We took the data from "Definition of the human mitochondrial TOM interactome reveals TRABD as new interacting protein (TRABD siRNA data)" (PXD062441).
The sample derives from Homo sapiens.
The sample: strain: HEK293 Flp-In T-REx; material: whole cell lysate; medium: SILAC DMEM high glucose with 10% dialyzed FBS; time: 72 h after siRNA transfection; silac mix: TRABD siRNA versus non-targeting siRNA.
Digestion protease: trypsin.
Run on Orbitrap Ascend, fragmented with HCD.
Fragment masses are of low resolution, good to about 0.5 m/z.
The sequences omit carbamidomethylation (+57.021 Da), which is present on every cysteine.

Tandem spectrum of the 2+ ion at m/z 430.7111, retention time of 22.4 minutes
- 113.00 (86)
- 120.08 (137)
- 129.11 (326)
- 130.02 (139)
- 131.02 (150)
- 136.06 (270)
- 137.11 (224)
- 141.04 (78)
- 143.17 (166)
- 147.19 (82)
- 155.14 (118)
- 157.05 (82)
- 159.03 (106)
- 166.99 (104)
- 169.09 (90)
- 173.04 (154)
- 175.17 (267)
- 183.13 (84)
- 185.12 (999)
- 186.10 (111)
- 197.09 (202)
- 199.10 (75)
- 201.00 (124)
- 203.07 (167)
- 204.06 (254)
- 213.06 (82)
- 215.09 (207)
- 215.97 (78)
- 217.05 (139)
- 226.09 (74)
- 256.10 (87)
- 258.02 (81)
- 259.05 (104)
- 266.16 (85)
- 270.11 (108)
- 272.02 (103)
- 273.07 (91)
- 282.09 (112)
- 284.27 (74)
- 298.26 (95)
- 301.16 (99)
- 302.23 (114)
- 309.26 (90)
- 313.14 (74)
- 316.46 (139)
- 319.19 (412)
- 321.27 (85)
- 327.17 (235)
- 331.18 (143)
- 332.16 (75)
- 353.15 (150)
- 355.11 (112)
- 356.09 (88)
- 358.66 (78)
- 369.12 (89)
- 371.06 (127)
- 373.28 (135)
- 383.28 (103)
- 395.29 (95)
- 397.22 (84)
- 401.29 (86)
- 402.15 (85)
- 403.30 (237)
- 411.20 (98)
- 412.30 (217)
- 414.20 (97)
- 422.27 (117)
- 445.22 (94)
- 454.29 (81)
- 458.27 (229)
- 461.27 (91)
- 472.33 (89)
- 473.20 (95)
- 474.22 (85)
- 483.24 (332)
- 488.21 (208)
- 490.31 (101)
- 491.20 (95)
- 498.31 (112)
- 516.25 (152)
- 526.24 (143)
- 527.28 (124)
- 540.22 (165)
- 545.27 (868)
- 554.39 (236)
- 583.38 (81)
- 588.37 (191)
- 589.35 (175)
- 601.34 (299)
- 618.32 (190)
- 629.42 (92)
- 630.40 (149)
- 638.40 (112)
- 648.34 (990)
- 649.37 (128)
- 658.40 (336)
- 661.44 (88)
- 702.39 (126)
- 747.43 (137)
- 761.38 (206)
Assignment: DSLSMAAR(+10.01) (confidence 0.99)
Molecular formula: C27[13C]6H59N7[15N]4O13S
Intensity explained: 21%
Source protein: Phosphoribosylformylglycinamidine synthase (PFAS, O15067)
Species: Homo sapiens
Observed mass: 859.408 Da
Explained peaks: 185.12 y_1, 545.27 y_5, 658.40 y_6, 175.17 a_2, 327.17 y_3, 458.27 y_4, 203.07 b_2, 516.25 b_5-H2O, 256.10 y_2